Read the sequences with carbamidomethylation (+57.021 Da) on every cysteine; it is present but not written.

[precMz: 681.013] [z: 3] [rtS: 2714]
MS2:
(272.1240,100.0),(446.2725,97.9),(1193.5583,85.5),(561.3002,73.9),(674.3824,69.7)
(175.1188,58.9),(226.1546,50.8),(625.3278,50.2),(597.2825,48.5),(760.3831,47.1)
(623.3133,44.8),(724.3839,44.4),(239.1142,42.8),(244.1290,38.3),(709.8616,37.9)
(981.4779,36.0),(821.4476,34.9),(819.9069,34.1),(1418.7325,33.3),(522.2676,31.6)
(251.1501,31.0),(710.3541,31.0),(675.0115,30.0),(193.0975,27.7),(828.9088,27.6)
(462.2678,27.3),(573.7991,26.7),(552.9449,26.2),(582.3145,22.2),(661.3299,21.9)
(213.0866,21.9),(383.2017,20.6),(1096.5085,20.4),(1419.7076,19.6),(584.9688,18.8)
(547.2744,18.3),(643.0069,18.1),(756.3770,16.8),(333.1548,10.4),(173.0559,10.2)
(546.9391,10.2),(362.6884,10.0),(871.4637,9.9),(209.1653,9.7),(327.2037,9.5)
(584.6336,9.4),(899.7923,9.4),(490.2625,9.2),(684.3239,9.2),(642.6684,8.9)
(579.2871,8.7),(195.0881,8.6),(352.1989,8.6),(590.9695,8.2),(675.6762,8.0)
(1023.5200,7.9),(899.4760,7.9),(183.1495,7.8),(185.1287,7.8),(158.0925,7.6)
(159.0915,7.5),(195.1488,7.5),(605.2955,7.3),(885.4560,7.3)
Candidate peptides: {"DGVLHTPKPDCFLDGITR": "almost certain, 99%"}
Monoisotopic mass: 2040.0099 Da; Bonds covered: 15 of 17; Residues whose order the peaks leave open: G15-T17
Ions assigned: y(1)-NH3 158.09, b(2) 173.06, y(1) 175.12, PD internal 213.09, PK internal 226.15, HT internal 239.11, a(3) 244.13, LH internal 251.15, b(3) 272.12, TPK internal 327.20, LHT internal 352.20, y(4) 446.27, b(5) 522.27, y(5) 561.30, y(10)++ 597.28, b(6)-H2O 605.30, b(6) 623.31, y(17)+++ 642.67, y(17)+++ isotope 643.01, y(11)++ 661.33, y(6) 674.38, parent-H2O+++ 675.01, b(12)++ 684.32, y(12)++ 709.86, y(13)++ 760.38, y(14)-H2O++ 819.91, y(7) 821.45, y(14)++ 828.91, y(15)++ 885.46, y(8) 981.48, y(9) 1096.51, y(10) 1193.56

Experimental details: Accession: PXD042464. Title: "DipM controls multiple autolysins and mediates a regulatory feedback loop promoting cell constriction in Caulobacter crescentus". Material from Caulobacter vibrioides was analysed. Conditions of this sample: strain: NA1000 derivative; material: cells; extract: anti-FLAG co-immunoprecipitation after formaldehyde crosslinking. Cleavage enzyme: trypsin. Mass spectrometer Q Exactive Plus, fragmentation HCD.